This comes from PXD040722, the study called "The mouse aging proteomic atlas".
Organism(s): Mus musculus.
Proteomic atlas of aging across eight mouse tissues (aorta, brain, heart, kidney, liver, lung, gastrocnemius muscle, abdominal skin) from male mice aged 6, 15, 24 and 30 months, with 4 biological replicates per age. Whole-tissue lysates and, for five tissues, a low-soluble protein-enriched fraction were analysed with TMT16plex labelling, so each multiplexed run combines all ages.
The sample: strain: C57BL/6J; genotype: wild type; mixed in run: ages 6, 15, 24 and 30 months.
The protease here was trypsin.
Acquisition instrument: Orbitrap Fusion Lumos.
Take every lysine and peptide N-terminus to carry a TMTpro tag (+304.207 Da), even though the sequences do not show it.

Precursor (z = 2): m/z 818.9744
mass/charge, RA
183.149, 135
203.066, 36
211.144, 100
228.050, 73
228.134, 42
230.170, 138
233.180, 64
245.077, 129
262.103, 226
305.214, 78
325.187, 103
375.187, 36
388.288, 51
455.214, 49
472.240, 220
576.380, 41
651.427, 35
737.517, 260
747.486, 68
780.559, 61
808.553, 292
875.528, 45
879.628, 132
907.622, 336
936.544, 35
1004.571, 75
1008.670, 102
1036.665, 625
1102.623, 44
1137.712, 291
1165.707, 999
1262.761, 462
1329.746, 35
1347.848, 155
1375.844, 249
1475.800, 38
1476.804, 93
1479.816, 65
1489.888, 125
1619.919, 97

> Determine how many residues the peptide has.
9 residues long.

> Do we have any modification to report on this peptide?
The answer is no.

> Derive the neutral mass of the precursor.
From (m/z − 1.00728) × 2 we get 1635.934 Da.

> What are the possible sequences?
#1 KAVEEPLNE, near certain, 99%

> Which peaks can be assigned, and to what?
262.103 (y2+), 375.187 (y3+), 472.240 (y4+), 737.517 (b1+), 808.553 (b2+), 907.622 (b3+), 1036.665 (b4+), 1165.707 (b5+), 1262.761 (b6+), 1375.844 (b7+), 1489.888 (b8+), 245.077 (y2-NH3+), 455.214 (y4-NH3+), 780.559 (a2+), 879.628 (a3+), 1008.670 (a4+), 1137.712 (a5+), 1347.848 (a7+), 183.149 (int(PL-CO)), 211.144 (int(PL)), 228.134 (int(LN)), 325.187 (int(PLN)), 305.214 (whole tag)

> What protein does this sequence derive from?
CD47 antigen (Rh-related antigen, integrin-associated signal transducer) (Cd47, A0A2R8VI94), residues 270 to 278.

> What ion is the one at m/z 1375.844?
The peak at m/z 1375.844 is b7+: the first 7 residues (KAVEEPL), charge 1+.

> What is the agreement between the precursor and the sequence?
The theoretical value, m/z 818.9737, yields a relative error of +0.8 ppm.

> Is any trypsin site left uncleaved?
Cleavage was missed after K1, for a total of 1.